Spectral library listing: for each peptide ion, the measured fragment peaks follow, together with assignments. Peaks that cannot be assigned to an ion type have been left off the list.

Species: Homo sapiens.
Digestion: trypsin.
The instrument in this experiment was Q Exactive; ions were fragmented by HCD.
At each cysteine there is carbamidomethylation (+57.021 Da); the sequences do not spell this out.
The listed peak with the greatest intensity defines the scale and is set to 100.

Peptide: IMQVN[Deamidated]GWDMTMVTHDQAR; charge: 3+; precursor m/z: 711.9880
- 101.07|47 immonium Q
- 104.05|29 immonium M
- 159.09|84 immonium W
- 175.12|21 y1
- 217.14|91 a2
- 245.13|31 b2
- 260.11|33 int MQ
- 359.13|24 int N[Deamidated]GW
- 373.19|35 b3
- 374.21|32 y3
- 474.16|19 int N[Deamidated]GWD
- 489.24|24 y4
- 529.76|13 y9^2
- 595.28|16 y10^2
- 626.30|45 y5
- 652.79|23 y11^2
- 727.35|100 y6
- 774.34|18 y13^2
- 826.41|57 y7
- 831.85|30 y14^2
- 881.39|19 y15^2
- 936.91|24 y16-NH3^2
- 957.46|61 y8
- 1058.50|64 y9
- 1189.54|33 y10
- 1304.57|43 y11
Match confidence: confident